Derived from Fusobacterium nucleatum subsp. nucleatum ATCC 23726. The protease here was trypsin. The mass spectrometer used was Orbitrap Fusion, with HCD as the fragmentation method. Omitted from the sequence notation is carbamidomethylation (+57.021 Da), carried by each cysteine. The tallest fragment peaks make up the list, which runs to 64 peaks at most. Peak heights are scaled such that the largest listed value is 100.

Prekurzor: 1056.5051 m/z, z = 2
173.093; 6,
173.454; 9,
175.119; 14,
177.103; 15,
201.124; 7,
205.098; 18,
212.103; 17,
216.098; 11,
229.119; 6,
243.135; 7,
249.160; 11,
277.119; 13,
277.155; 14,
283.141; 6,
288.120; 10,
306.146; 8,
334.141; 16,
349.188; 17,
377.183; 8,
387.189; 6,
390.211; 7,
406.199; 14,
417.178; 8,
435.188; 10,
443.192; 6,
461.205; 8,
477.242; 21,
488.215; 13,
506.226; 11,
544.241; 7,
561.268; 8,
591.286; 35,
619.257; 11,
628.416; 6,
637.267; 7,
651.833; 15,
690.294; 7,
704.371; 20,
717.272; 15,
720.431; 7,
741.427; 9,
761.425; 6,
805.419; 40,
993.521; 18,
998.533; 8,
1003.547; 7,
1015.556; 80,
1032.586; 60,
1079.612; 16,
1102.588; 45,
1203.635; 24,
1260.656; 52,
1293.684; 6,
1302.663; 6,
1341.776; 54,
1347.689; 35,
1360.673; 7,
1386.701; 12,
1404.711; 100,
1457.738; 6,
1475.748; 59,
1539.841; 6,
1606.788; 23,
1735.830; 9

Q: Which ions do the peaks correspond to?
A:
1404.711 y14
1015.556 y9
1475.748 y15
1260.656 y12
1102.588 y10
805.419 y7
591.286 y5
1347.689 y13
1203.635 y11
1606.788 y16
477.242 y4
704.371 y6
205.098 internal GF
212.103 b3-H2O
349.188 a4
334.141 internal GFE
177.103 internal GF-CO
175.119 y1
277.119 internal FE
488.215 b5-H2O
1386.701 y14-H2O
216.098 internal NT
506.226 b5
619.257 b6-H2O
435.188 internal TGFE
1735.830 y17
998.533 y9-NH3
377.183 b4
306.146 internal TGF
637.267 b6
690.294 b7-H2O
390.211 y3
1457.738 y15-H2O
173.093 b2

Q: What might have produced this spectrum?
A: {"ATGFEMAGSGTSPITLNSNTR": 0.99}

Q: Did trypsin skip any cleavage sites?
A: No site was missed.